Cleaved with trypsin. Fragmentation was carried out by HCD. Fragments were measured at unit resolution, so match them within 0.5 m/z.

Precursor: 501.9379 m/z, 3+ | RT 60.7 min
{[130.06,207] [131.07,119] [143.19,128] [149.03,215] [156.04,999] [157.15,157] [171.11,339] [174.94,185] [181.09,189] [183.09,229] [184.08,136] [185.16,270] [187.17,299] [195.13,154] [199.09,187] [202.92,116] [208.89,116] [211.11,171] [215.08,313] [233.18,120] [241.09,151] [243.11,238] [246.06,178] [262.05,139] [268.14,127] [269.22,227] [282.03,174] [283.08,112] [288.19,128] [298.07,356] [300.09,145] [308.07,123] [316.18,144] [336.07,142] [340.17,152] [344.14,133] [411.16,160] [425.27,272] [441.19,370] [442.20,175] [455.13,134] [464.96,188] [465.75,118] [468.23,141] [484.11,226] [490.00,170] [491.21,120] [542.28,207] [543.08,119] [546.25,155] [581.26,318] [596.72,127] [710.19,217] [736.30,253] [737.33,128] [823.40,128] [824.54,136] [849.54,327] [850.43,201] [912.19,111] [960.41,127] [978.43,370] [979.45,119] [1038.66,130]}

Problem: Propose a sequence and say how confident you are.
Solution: LPTTLELGHC[Carbamidomethyl]IIH (99%)

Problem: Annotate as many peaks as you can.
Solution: {"y1": 156.04, "y2": 269.22, "y4": 542.28, "y5++": 340.17, "y6": 736.30, "y7": 849.54, "y7++": 425.27, "y8": 978.43, "y8++": 490.00, "y9++": 546.25, "y10++": 596.72, "b2": 211.11, "a2": 183.09, "y6 iso1": 737.33, "y7 iso1": 850.43, "y8 iso1": 979.45}

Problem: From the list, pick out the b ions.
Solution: b2.

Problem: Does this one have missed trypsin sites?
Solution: Zero missed sites.

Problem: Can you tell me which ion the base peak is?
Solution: m/z 156.04, ion y1, the last residue (H), charge 1+.

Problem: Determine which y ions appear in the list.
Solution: y1, y2, y4, y5, y6, y7, y8, y9 and y10.